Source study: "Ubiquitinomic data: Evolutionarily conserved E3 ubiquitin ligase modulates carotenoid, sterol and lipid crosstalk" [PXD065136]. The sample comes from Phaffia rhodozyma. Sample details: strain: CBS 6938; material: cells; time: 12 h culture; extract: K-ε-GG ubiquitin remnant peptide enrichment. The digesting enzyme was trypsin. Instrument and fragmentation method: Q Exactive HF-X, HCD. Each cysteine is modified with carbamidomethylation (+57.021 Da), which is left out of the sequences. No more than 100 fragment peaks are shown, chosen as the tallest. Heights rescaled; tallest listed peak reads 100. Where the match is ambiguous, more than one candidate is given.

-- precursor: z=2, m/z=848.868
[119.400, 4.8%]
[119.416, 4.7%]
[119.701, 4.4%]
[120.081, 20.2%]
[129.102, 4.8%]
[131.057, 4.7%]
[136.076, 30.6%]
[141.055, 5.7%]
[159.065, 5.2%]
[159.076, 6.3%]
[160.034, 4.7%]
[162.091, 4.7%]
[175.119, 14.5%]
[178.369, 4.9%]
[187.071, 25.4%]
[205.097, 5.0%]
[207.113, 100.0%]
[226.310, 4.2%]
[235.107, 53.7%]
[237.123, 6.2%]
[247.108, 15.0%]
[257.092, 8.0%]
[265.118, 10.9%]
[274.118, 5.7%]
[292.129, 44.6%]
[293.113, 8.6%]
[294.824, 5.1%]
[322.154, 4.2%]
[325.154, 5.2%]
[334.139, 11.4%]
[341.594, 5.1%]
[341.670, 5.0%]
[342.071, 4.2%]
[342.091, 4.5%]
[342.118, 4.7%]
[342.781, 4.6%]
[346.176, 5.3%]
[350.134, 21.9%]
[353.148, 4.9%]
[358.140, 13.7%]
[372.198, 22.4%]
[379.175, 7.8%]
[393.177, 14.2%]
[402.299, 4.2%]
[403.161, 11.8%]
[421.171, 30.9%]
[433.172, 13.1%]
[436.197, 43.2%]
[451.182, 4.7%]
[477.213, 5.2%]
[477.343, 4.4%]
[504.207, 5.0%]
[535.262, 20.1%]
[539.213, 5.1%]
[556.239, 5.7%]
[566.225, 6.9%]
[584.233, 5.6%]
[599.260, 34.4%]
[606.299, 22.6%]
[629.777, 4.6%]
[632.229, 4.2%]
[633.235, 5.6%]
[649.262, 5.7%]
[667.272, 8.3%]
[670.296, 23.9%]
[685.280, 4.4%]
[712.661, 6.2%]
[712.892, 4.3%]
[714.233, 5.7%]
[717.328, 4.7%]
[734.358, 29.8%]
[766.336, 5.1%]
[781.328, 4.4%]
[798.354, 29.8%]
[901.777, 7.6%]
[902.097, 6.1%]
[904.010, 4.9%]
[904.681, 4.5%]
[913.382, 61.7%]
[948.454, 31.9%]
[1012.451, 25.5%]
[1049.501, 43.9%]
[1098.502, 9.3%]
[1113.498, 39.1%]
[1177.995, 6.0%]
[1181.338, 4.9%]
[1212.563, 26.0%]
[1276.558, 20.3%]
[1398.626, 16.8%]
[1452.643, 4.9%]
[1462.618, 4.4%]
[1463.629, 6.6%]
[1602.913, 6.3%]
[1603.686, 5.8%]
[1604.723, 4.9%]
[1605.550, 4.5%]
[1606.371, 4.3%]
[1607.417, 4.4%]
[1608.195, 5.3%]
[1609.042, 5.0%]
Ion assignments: 120.081 immonium F, 136.076 immonium Y, 159.076 int. GE-CO, 175.119 y1, 187.071 int. GE, 205.097 int. FG, 207.113 a2, 235.107 b2, 237.123 int. YT-CO, 247.108 int. YT-H2O, 265.118 int. YT, 274.118 b3-H2O, 292.129 b3, 293.113 int. EY, 322.154 y2, 334.139 int. FGE, 350.134 int. GEY, 372.198 y4-CH4SO, 379.175 y3, 393.177 a4, 403.161 b4-H2O, 421.171 b4, 436.197 y4, 451.182 int. GEYT, 535.262 y5-CH4SO, 556.239 a5, 566.225 b5-H2O, 584.233 b5, 599.260 y5, 606.299 y6-CH4SO, 629.777 y11-H2O^2, 667.272 b6-H2O, 670.296 y6, 685.280 b6, 734.358 y7-CH4SO, 766.336 b7-H2O, 781.328 y7-NH3, 798.354 y7, 913.382 y8, 948.454 y9-CH4SO, 1012.451 y9, 1049.501 y10-CH4SO, 1113.498 y10, 1212.563 y11-CH4SO, 1276.558 y11, 1398.626 y13-CH4SO, 1462.618 y13, 1463.629 y13 iso1
Peptide candidates:
1. SFGEYTVDQAYGGM[Oxidation]R [99%]
Calculated monoisotopic mass: 1695.7199 Da
Bond coverage: 13 of 14